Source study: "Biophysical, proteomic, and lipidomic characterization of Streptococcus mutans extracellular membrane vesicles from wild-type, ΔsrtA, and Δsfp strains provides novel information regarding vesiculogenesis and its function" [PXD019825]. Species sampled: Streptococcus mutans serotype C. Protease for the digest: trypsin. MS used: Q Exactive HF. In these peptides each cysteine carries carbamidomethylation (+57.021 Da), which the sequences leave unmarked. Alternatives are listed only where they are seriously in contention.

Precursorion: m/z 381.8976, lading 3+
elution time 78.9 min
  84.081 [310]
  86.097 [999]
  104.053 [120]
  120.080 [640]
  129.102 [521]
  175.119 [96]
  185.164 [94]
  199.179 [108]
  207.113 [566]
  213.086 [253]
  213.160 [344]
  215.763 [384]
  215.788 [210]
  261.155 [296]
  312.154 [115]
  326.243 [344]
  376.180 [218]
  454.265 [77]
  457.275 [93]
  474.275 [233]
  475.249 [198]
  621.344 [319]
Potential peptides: {"VLILMVVDNK": 0.99}
Formula: C52H94N12O14S
Theoretical neutral mass: 1142.6733 Da
Mass error: -2.0 ppm
Cleavages seen: 5 of 9
From protein: Protein translocase subunit SecA (secA, Q8DSF0)
Observed mass: 1142.671 Da
Residues the ladder does not order: V1-L2, L4-V6, N9-K10
Assignments: 84.081 [immonium K-NH3], 86.097 [immonium L/I], 104.053 [immonium M], 129.102 [y1-H2O], 185.164 [a2], 213.160 [b2], 261.155 [y2], 326.243 [b3], 376.180 [y3], 475.249 [y4]